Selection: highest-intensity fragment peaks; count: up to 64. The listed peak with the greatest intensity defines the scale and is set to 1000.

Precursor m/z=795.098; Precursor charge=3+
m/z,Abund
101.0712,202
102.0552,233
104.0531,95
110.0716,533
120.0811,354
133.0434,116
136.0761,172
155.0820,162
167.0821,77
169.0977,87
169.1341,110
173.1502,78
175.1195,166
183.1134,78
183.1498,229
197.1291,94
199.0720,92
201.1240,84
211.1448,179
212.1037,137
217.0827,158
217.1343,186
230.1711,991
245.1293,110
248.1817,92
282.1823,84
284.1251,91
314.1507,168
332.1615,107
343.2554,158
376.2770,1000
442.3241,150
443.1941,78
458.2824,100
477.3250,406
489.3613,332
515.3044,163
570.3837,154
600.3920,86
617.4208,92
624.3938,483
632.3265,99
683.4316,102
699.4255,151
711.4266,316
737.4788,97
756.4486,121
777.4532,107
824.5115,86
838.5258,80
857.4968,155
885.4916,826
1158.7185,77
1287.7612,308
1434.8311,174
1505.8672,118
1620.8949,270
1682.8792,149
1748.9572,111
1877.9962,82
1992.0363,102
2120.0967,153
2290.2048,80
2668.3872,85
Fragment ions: imm. Q = 101.0712, imm. E = 102.0552, imm. F = 120.0811, tag ion = 230.1711, internal GEP = 284.1251, internal PFS-H2O = 314.1507, internal PFS = 332.1615, b1 = 343.2554, y1 = 376.2770, b2 = 442.3241, y2 = 477.3250, b3 = 570.3837, y3 = 624.3938, b4 = 699.4255, y4 = 737.4788, b5 = 756.4486, y5 = 838.5258, a6 = 857.4968, b6 = 885.4916
Best candidate: [TMT6plex]-LVQEGEPFSEEATLFTK[TMT6plex]
Confidence: very high, 99%
Next best: none
Theoretical neutral mass: 2382.2724 Da; Intensity explained: 48%; Backbone bonds with an ion: 11 of 16; Protein's organism: Homo sapiens; Measured neutral mass: 2382.272 Da; Cleavage: one end was not made by the enzyme

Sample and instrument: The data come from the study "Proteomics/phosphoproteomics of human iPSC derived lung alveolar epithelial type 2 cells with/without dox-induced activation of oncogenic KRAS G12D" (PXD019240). The sample analysed here came from Homo sapiens. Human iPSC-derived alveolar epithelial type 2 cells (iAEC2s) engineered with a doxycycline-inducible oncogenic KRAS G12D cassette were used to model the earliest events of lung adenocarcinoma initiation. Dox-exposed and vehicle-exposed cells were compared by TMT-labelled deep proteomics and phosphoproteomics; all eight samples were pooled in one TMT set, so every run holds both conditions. Sample conditions: strain: iPSC line with NKX2-1 GFP and SFTPC tdTomato reporters; material: iPSC-derived alveolar epithelial type 2 cells; genotype: doxycycline-inducible KRAS G12D in AAVS1; extract: whole proteome; tmt mix: doxycycline vs vehicle. Protease for the digest: trypsin. Measured on Q Exactive HF-X. The peak lists were processed by MaxQuant, which moves fragments of known charge to their 1+ m/z.